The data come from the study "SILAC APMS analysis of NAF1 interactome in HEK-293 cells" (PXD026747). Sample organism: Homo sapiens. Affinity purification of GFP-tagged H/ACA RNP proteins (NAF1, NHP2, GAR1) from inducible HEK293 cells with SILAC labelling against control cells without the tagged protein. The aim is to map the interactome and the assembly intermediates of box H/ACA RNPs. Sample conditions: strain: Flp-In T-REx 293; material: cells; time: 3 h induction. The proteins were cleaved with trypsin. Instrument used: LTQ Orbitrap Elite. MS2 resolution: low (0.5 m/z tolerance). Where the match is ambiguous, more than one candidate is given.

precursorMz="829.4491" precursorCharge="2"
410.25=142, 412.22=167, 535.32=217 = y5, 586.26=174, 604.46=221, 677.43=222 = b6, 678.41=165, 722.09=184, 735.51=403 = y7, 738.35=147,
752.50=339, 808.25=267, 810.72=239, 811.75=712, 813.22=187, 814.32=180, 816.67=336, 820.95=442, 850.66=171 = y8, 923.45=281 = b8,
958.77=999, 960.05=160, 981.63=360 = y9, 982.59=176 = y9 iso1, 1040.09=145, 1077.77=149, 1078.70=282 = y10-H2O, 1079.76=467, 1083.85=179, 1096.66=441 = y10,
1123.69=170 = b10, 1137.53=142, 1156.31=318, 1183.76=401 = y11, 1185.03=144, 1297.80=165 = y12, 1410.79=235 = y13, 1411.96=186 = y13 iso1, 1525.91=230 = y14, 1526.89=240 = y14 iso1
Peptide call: K[+4.0251]DLNSDMDSILASLK[+4.0251]
Assignment confidence: confident
Modified residues: a SILAC label on K1 and a SILAC label on K15
Molecular formula: C69H112[2H]8N18O26S
Share of listed intensity explained: 39%
Bonds covered: 9 of 14
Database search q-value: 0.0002
Protein match: Trifunctional enzyme subunit alpha, mitochondrial (HADHA, P40939)
Protein positions: 646-660
Species: Homo sapiens
Neutral mass: 1656.884 Da
Residues the ladder does not order: S9-I10, L11-K15